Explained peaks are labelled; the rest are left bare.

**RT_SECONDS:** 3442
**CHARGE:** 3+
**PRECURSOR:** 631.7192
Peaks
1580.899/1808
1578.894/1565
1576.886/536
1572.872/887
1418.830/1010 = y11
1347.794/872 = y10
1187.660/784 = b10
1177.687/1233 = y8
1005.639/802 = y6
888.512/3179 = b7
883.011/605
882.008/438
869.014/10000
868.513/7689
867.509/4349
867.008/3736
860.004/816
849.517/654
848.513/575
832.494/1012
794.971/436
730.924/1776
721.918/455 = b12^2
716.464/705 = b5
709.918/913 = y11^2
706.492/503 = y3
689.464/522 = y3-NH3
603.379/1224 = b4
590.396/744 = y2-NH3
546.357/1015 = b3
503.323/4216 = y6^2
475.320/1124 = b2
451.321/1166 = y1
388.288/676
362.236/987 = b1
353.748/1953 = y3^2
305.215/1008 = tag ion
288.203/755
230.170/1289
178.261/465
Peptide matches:
1. (+304.21)-GIAGLGDVAEVRK(+304.21) [almost certain]
Modifications: a TMTpro tag on the N-terminus and a TMTpro tag on K13
Error: +0.9 ppm
Cleavages seen: 8 of 12
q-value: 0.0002
From protein: Glycogen phosphorylase, brain form (Pygb, Q8CI94)
Protein positions: 18-30
Precursor neutral mass: 1892.136 Da
Order not fixed by the main ion series: G6-D7, V8-E10, V11-R12

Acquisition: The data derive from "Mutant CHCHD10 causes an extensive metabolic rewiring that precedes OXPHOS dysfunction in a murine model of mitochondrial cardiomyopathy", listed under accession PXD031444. The sample derives from Mus musculus. Conditions of this sample: material: heart. Digested with trypsin. Which instrument and fragmentation? Orbitrap Fusion Lumos and HCD.